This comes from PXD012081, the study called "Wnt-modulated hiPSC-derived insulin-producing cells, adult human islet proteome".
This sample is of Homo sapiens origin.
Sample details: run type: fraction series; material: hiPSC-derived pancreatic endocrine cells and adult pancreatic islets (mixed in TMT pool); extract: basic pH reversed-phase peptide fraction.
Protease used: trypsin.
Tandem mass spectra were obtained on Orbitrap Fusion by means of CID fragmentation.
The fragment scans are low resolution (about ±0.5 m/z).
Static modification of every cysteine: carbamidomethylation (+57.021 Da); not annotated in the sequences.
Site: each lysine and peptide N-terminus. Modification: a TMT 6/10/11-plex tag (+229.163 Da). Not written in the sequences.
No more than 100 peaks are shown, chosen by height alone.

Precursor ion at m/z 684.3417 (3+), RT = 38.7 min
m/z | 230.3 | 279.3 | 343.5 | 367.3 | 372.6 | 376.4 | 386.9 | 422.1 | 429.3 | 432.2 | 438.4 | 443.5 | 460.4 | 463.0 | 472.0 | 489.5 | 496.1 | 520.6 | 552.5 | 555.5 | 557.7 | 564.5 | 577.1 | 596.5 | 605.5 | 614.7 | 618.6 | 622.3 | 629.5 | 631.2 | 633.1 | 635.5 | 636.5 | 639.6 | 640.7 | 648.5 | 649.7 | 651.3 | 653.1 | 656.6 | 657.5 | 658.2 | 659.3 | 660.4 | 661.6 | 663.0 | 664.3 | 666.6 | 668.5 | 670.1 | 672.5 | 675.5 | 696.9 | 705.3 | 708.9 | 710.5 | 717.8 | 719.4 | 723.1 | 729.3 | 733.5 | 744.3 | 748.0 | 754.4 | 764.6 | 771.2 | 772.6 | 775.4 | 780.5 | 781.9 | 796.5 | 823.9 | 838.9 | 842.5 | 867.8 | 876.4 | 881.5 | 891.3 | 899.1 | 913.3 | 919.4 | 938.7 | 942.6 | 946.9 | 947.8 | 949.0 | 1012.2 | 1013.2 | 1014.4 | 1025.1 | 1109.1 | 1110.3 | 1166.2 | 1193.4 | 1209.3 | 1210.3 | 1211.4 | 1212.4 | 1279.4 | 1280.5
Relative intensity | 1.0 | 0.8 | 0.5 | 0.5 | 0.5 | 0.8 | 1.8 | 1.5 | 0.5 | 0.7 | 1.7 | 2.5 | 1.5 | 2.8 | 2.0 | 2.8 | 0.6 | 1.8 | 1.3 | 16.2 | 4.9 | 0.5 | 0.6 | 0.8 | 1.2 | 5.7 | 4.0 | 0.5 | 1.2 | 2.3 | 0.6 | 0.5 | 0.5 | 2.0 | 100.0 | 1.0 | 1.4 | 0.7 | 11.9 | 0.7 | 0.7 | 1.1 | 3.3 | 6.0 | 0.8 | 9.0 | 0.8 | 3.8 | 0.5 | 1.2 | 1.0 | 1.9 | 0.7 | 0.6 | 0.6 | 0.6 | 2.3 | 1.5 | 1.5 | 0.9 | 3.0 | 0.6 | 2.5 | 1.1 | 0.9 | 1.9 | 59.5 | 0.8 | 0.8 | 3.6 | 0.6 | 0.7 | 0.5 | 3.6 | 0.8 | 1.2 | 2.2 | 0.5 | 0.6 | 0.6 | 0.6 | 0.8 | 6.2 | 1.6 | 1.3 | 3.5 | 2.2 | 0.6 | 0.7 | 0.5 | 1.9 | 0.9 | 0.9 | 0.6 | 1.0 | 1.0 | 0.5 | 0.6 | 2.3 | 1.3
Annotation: y13^2 640.7 | b6 772.6 | y11^2 555.5 | b8 942.6 | y8 842.5 | y16^2 781.9 | b5 659.3 | b3 489.5 | b14^2 748.0
Peptide: TGTP[Oxidation]GLP[Oxidation]GPP[Oxidation]GPMGPP[Oxidation]GDR - medium, 70%
Precursor neutral mass: 2050.003 Da